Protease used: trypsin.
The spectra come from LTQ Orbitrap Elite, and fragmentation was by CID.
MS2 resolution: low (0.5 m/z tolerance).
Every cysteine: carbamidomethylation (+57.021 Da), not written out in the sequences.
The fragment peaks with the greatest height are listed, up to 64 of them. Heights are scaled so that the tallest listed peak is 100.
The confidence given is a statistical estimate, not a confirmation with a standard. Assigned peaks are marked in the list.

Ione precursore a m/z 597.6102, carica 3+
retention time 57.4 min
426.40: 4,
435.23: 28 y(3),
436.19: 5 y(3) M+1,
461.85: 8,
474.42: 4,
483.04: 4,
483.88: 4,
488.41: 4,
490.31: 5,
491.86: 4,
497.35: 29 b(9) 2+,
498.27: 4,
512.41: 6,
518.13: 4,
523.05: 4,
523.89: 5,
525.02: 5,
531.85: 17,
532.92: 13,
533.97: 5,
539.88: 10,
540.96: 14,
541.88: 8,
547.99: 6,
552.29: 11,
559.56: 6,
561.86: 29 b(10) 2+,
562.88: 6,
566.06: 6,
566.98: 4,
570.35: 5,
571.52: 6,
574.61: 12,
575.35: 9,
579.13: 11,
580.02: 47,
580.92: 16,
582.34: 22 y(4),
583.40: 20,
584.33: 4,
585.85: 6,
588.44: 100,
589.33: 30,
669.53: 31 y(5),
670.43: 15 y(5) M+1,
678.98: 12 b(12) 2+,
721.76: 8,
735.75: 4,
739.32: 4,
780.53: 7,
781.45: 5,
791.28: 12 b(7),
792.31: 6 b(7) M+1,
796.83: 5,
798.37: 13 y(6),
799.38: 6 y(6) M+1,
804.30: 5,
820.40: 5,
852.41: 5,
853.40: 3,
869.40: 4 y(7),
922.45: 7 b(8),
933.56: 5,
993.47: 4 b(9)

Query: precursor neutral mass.
By the relation M = (m/z − 1.00728) × 3, M is 1789.809 Da.

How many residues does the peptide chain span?
15 residues in total.

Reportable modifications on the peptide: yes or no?
No, there is none to report.

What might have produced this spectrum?
RFVDSGEMAESFPYR
Estimated probability: 99%
Other candidates: none

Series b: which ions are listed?
b7, b8, b9, b10 and b12.

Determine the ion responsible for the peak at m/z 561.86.
You are looking at b(10) 2+ at m/z 561.86, which corresponds to the first 10 residues (RFVDSGEMAE), charge 2+.

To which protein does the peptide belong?
Histone acetyltransferase p300 (EP300, Q09472), residues 1342 to 1356.